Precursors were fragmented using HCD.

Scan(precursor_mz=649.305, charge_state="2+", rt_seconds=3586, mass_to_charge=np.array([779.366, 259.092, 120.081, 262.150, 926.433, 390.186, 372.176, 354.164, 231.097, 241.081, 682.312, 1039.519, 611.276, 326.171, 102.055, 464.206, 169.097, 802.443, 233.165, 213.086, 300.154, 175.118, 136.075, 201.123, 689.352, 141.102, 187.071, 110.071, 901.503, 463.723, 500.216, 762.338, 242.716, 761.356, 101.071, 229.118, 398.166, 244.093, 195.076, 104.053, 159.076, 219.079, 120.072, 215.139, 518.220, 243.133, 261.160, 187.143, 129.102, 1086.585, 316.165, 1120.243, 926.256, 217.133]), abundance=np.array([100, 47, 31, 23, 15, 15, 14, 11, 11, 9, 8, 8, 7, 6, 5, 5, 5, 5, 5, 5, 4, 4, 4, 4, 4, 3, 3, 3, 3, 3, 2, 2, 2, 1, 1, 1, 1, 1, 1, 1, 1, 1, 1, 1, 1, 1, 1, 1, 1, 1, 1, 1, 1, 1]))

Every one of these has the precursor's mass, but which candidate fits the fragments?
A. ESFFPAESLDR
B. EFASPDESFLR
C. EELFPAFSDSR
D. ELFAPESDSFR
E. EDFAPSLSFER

C, peptide EELFPAFSDSR. Matched b and y ions by option: 1 for A, 2 for B, 12 for C, 3 for D and 2 for E.

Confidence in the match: confident, 99%
Ion assignments: 779.366 is y(7); 259.092 is b(2); 120.081 is Imm-F; 262.150 is y(2); 926.433 is y(8); 390.186 is y(7)++; 372.176 is b(3); 354.164 is b(3)-H2O; 231.097 is a(2); 241.081 is b(2)-H2O; 682.312 is y(6); 1039.519 is y(9); 611.276 is y(5); 102.055 is a(1); 464.206 is y(4); 169.097 is PA internal; 233.165 is LF-CO internal; 175.118 is y(1); 141.102 is PA-CO internal; 463.723 is y(8)++; 762.338 is y(7)-NH3; 761.356 is y(7)-H2O; 215.139 is EL-CO internal; 518.220 is PAFSD internal; 243.133 is EL internal; 261.160 is LF internal; 316.165 is FPA internal